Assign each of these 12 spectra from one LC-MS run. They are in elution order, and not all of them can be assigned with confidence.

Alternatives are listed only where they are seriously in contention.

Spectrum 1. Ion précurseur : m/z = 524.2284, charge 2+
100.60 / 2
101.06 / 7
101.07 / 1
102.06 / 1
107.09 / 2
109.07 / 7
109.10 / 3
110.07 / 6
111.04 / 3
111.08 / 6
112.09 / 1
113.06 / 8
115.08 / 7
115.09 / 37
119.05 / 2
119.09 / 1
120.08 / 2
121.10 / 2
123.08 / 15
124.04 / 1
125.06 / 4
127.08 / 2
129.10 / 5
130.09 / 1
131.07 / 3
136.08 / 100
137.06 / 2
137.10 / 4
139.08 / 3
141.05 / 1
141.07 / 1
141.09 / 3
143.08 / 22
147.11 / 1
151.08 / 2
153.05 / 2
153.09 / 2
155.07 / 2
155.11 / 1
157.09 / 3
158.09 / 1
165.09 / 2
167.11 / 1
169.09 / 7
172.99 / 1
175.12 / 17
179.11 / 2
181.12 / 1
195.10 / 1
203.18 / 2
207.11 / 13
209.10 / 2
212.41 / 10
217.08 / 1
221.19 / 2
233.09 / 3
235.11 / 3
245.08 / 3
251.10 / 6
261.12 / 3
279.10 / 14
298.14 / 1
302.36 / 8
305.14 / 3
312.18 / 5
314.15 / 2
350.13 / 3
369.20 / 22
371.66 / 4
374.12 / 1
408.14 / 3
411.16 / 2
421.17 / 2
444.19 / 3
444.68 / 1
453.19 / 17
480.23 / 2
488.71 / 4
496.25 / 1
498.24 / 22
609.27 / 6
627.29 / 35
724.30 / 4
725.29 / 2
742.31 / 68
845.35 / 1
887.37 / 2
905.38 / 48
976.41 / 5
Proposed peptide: no reliable match
Observed mass: 1046.442 Da

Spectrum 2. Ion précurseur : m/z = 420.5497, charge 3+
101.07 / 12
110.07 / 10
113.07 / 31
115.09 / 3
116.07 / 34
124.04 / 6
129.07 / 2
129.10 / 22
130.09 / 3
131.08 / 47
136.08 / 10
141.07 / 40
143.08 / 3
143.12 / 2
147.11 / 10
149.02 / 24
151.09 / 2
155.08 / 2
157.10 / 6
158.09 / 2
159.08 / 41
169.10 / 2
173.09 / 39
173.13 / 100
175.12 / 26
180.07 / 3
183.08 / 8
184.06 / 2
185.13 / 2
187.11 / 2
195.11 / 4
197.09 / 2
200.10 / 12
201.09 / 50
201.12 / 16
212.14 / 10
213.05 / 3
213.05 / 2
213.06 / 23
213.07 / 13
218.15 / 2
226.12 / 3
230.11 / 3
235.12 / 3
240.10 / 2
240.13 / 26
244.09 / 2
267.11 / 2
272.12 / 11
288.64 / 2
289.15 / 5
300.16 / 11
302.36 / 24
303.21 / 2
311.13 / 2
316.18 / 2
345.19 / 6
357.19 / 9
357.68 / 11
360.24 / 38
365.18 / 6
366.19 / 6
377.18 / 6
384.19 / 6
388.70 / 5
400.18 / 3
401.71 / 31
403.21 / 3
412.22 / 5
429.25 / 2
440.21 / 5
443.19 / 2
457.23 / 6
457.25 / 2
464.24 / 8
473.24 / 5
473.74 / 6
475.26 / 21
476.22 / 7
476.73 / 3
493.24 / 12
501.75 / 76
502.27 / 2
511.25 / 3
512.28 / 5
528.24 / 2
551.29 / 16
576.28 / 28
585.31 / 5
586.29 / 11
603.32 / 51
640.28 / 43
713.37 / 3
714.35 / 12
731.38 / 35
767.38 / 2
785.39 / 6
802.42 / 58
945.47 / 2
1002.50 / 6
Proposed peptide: no confident match
Observed mass: 1258.627 Da

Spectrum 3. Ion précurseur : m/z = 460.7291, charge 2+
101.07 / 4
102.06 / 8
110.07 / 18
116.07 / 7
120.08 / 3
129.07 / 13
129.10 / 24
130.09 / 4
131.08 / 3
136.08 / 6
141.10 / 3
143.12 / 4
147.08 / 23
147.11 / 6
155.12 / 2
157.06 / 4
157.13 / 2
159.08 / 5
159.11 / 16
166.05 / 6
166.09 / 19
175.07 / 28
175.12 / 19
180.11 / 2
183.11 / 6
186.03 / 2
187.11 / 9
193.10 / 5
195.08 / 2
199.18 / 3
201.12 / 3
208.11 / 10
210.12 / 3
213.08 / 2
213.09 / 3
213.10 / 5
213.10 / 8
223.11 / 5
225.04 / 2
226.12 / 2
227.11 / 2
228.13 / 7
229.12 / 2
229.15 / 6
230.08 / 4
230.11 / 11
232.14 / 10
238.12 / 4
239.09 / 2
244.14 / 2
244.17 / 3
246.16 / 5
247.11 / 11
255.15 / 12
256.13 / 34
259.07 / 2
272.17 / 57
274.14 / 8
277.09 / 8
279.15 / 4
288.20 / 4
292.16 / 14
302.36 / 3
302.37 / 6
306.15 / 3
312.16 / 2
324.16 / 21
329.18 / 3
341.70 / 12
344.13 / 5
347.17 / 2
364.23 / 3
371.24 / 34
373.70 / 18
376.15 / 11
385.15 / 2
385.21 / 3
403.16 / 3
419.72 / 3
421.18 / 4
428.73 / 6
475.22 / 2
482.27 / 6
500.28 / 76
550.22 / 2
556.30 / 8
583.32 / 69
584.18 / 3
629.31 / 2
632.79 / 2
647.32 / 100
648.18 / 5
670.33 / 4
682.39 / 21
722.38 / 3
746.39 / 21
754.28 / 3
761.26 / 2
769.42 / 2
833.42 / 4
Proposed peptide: not identified
Observed mass: 919.444 Da

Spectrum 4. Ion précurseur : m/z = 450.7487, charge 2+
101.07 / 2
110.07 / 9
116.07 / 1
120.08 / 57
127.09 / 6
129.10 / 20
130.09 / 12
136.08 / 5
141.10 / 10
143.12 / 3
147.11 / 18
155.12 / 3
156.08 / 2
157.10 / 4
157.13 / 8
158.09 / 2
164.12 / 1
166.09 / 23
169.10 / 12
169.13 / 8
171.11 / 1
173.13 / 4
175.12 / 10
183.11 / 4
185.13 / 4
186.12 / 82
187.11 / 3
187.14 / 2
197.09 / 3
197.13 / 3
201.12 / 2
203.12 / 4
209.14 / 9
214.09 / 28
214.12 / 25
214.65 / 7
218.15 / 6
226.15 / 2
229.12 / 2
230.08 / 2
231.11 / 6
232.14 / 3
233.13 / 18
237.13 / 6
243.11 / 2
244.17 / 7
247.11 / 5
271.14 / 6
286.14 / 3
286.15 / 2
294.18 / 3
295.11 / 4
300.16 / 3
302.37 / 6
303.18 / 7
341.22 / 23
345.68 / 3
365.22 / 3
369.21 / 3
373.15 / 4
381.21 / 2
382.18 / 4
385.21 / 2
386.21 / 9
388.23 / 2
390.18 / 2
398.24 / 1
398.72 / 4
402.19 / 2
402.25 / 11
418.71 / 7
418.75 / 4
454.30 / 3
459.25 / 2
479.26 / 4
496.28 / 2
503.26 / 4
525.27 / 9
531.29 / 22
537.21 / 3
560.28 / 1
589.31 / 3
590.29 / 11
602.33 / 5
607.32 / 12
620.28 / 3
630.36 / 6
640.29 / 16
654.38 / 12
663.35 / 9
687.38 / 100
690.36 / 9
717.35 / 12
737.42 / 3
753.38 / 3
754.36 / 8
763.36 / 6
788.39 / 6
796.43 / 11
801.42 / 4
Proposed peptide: VM[+15.9949]AELPPK [90%]
Mods: oxidation on M2 | Calculated monoisotopic mass: 899.4786 Da | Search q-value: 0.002 | Observed mass: 899.483 Da
Annotation: 147.11 (y1), 244.17 (y2), 341.22 (y3), 454.30 (y4), 654.38 (y6), 801.42 (y7), 247.11 (b2), 560.28 (b5), 129.10 (y1-H2O), 130.09 (y1-NH3), 226.15 (y2-H2O), 737.42 (y7-CH4SO), 183.11 (b2-CH4SO), 496.28 (b5-CH4SO), 418.75 (prec-CH4SO 2+)

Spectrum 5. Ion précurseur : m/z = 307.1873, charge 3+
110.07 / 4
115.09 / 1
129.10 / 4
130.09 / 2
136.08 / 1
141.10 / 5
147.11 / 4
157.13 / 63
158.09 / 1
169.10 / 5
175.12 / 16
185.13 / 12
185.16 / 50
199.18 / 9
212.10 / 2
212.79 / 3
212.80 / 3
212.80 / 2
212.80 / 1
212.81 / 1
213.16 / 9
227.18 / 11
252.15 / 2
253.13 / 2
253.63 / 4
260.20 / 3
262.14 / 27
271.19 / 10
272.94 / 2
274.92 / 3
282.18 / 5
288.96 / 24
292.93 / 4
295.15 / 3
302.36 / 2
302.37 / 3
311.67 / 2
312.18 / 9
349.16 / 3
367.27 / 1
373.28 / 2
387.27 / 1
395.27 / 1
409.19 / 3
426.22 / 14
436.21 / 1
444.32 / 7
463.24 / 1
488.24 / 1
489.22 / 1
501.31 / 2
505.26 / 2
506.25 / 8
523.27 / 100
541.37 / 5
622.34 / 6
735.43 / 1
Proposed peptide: no confident match
Observed mass: 918.540 Da

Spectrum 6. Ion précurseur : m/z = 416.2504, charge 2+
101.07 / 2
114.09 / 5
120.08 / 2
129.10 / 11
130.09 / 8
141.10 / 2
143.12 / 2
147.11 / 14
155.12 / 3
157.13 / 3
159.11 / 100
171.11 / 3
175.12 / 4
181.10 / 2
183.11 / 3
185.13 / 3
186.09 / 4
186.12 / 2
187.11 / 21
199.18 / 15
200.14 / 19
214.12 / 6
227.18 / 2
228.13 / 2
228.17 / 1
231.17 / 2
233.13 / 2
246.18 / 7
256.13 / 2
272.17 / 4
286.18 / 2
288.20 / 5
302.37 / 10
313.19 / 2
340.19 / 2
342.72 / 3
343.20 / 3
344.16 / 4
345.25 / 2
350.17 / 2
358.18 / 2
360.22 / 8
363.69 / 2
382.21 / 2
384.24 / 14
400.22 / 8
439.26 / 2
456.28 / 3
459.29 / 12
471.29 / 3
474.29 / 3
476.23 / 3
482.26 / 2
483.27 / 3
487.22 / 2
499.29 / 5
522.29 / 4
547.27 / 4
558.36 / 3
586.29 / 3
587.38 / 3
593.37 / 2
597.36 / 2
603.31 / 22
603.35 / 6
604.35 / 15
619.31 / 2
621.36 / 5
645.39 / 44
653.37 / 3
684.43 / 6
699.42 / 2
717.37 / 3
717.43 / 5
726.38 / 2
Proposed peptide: SVSVVNVK [95%]
Mods: none | Calculated monoisotopic mass: 830.4862 Da | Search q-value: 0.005 | Protein's organism: Legionella pneumophila | Observed mass: 830.486 Da
Annotation: 147.11 (y1), 246.18 (y2), 360.22 (y3), 459.29 (y4), 558.36 (y5), 645.39 (y6), 187.11 (b2), 129.10 (y1-H2O), 130.09 (y1-NH3), 228.17 (y2-H2O), 343.20 (y3-NH3), 256.13 (b3-H2O), 159.11 (a2), 186.12 (internal VN-CO), 214.12 (internal VN), 286.18 (internal VSV), 313.19 (internal VVN), 400.22 (internal SVVN)

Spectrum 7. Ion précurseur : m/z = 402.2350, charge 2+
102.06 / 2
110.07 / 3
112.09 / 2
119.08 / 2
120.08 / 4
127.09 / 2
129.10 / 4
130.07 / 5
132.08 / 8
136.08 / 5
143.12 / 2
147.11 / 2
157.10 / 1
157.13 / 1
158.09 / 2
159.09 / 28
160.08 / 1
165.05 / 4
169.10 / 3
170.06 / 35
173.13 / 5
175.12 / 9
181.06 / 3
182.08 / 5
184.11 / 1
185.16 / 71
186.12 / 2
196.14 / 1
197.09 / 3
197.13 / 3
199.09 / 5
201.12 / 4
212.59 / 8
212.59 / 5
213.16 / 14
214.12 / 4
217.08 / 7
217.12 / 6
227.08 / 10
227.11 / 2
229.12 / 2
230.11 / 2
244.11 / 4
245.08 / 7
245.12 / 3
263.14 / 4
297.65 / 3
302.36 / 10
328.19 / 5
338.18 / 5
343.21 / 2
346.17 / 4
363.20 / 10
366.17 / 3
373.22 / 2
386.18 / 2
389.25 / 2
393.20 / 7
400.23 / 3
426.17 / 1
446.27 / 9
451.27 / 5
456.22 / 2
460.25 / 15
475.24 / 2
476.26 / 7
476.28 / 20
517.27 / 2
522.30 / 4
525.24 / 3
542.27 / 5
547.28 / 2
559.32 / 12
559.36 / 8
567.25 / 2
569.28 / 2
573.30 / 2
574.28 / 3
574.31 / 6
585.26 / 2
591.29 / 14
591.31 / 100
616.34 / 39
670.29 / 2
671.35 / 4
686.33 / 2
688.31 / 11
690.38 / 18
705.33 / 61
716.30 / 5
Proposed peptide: LVDITSR [85%]
Mods: none | Calculated monoisotopic mass: 802.4549 Da | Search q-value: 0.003 | Observed mass: 802.455 Da
Annotation: 175.12 (y1), 363.20 (y3), 476.28 (y4), 591.31 (y5), 690.38 (y6), 213.16 (b2), 328.19 (b3), 158.09 (y1-NH3), 245.12 (y2-NH3), 346.17 (y3-NH3), 573.30 (y5-H2O), 574.28 (y5-NH3), 185.16 (a2), 112.09 (imm R-NH3)

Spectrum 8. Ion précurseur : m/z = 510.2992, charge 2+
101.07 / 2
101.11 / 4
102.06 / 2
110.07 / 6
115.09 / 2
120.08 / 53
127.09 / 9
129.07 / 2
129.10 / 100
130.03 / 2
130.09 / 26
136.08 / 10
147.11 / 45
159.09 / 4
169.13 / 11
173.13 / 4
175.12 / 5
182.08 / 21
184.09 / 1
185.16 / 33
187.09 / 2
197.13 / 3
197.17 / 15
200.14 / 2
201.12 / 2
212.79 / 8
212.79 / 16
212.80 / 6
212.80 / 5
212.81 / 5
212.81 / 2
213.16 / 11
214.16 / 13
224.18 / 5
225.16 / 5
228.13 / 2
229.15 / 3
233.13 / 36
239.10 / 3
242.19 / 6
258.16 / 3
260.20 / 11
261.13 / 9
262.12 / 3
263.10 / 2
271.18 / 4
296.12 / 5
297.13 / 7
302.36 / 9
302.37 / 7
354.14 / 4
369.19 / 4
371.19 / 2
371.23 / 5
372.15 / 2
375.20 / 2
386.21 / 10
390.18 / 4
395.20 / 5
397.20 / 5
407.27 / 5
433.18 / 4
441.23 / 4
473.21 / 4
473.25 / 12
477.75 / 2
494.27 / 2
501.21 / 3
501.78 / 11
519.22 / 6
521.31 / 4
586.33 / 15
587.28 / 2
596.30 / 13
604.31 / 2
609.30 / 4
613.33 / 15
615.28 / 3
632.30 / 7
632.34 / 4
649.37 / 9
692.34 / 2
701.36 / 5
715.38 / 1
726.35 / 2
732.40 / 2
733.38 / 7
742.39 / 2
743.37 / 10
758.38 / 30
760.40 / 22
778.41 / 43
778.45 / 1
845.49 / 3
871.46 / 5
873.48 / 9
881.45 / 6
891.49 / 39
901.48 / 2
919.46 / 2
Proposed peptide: KLEM[+15.9949]EILK [45%]
Observed mass: 1018.584 Da
Annotation: 147.11 (y1), 260.20 (y2), 649.37 (y5), 778.41 (y6), 891.49 (y7), 242.19 (b2), 371.23 (b3), 760.40 (b6), 873.48 (b7), 129.10 (y1-H2O), 130.09 (y1-NH3), 632.34 (y5-NH3), 224.18 (b2-H2O), 225.16 (b2-NH3), 742.39 (b6-H2O), 743.37 (b6-NH3), 101.11 (a1), 732.40 (a6), 845.49 (a7), 501.78 (prec-NH3 2+), 519.22 (internal LEM[+15.9949]E), 102.06 (imm E)

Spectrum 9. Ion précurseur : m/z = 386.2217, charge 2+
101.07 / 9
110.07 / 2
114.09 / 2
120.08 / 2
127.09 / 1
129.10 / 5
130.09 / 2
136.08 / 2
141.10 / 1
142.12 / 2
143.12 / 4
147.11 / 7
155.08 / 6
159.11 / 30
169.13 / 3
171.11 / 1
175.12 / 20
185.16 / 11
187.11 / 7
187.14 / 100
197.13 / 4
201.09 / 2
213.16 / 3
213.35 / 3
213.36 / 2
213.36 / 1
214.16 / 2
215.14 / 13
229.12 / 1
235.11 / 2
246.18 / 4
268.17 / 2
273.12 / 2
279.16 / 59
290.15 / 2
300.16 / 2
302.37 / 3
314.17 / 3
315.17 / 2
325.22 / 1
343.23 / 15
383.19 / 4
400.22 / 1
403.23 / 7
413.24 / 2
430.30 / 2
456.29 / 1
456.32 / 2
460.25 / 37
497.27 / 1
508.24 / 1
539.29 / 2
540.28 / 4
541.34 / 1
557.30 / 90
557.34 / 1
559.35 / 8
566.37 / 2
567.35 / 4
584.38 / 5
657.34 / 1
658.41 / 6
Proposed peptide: TLPGIDR [85%]
Mods: none | Calculated monoisotopic mass: 770.4287 Da | Observed mass: 770.429 Da
Annotation: 175.12 (y1), 290.15 (y2), 403.23 (y3), 460.25 (y4), 557.30 (y5), 279.16 (y5 2+), 215.14 (b2), 273.12 (y2-NH3), 539.29 (y5-H2O), 540.28 (y5-NH3), 197.13 (b2-H2O), 187.14 (a2), 127.09 (internal PG-CO), 143.12 (internal GI-CO), 155.08 (internal PG), 171.11 (internal GI), 229.12 (internal ID), 268.17 (internal LPG), 383.19 (internal PGID)

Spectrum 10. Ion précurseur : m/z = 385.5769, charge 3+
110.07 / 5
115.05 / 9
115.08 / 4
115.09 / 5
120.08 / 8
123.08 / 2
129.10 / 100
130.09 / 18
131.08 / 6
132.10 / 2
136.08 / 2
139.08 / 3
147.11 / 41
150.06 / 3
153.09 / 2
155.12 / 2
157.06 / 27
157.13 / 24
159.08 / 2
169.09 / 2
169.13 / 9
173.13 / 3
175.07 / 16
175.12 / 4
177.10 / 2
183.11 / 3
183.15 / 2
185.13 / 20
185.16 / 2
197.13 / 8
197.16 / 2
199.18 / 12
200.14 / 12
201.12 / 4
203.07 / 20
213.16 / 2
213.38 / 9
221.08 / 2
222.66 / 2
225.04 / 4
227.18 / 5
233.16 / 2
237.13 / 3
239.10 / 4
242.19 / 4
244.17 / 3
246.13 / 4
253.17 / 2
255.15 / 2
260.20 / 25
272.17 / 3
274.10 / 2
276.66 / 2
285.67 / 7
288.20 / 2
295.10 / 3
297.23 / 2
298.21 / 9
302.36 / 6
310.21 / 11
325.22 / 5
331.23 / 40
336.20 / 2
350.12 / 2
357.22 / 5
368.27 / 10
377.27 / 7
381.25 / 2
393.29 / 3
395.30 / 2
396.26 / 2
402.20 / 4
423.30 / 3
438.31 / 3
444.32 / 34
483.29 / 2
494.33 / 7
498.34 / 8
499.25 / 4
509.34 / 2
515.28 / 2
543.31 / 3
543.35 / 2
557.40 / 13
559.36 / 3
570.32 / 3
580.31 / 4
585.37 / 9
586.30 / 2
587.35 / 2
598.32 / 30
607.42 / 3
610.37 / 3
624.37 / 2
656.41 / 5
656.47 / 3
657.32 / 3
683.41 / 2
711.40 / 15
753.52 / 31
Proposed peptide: no peptide assigned
Observed mass: 1153.709 Da

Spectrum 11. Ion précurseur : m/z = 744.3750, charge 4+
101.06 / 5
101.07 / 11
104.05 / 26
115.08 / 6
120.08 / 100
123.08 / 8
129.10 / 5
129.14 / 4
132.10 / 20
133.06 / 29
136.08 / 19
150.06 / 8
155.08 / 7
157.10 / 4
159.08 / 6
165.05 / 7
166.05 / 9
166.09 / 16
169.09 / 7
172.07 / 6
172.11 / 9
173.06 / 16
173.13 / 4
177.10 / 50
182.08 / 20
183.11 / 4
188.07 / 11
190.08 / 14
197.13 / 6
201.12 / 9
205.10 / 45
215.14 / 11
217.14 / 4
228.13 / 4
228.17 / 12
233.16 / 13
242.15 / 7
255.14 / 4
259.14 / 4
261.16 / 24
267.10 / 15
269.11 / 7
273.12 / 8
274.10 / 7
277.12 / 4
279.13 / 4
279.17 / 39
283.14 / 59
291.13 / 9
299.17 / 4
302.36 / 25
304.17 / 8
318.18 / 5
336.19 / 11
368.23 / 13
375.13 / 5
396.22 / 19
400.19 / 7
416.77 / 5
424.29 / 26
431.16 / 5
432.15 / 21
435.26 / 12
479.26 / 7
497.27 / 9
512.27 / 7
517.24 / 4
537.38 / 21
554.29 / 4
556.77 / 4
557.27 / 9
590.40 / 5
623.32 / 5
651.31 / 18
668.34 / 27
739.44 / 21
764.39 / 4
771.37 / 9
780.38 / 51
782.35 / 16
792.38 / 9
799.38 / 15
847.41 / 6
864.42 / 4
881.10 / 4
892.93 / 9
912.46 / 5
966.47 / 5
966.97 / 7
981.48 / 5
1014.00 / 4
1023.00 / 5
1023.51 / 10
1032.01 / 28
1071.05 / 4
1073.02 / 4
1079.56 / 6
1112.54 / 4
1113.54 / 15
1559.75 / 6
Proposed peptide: none found
Observed mass: 2973.471 Da

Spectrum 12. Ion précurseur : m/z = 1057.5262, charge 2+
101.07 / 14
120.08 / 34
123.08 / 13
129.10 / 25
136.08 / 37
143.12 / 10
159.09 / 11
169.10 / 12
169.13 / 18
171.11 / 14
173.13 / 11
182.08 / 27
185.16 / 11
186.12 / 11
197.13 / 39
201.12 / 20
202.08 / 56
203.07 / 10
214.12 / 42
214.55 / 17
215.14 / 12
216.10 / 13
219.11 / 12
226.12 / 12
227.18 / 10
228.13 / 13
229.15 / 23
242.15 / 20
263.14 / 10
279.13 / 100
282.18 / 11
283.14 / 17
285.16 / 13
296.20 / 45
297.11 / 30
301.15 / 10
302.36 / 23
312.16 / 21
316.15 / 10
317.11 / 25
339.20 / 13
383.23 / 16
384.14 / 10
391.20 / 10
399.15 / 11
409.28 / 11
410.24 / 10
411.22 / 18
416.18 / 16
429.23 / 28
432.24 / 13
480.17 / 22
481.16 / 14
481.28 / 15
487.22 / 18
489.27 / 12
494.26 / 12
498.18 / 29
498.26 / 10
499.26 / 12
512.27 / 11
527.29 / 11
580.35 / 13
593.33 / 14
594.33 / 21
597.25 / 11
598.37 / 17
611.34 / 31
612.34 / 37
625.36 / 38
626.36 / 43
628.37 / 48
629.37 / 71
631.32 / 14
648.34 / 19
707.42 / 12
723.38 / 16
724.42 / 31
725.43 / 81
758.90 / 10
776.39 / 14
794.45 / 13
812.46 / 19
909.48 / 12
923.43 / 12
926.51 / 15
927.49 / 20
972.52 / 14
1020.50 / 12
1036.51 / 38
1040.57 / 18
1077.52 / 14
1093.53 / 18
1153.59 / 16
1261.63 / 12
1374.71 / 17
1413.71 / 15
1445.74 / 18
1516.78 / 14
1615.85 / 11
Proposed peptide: unassigned
Observed mass: 2113.038 Da

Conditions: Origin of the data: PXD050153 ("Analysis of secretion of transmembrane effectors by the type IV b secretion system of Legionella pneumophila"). The sample was obtained from Legionella pneumophila. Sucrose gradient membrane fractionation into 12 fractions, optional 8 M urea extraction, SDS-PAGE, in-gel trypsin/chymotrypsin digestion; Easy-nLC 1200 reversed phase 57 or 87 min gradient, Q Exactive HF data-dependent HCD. Proteolysis: trypsin. Fragmentation used: HCD.